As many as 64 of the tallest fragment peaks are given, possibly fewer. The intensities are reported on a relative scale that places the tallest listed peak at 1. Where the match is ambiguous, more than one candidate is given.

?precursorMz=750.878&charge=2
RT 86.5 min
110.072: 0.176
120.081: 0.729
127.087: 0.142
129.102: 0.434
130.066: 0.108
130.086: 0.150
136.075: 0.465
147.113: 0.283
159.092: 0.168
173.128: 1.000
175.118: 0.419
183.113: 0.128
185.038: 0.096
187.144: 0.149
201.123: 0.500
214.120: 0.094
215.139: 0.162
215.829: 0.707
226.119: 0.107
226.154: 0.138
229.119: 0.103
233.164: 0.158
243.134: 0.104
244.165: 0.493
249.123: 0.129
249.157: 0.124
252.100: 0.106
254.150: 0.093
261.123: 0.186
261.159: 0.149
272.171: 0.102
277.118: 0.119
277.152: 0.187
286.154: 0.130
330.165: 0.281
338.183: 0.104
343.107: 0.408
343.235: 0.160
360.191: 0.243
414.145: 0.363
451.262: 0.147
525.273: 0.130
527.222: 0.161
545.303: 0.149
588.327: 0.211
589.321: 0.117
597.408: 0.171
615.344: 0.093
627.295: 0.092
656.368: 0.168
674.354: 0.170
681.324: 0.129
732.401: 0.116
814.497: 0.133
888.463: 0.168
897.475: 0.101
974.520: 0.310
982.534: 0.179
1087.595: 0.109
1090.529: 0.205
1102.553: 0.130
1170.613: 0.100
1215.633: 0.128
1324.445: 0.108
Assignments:
175.12,y1 +R
338.18,y2 +Y
451.26,y3 +L
588.33,y4 +H
814.50,y6 +LL
974.52,y7 +C(+57.02)
1087.60,y8 +L
615.34,y10^2+ +AA
343.11,b3 +(-17.03)-QC(+57.02)A
414.15,b4 +A
527.22,b5 +L
110.07,H immonium
136.08,Y immonium
Proposed peptides:
#1 (-17.03)-QC(+57.02)AALC(+57.02)LLHLYR [0.99]
Chemical formula: C66H105N19O17S2
Observed mass: 1499.741 Da
Residues the ladder does not order: Q1-C2

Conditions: Proteins were subjected to digestion with trypsin. Instrument and fragmentation method: Q Exactive HF-X, HCD.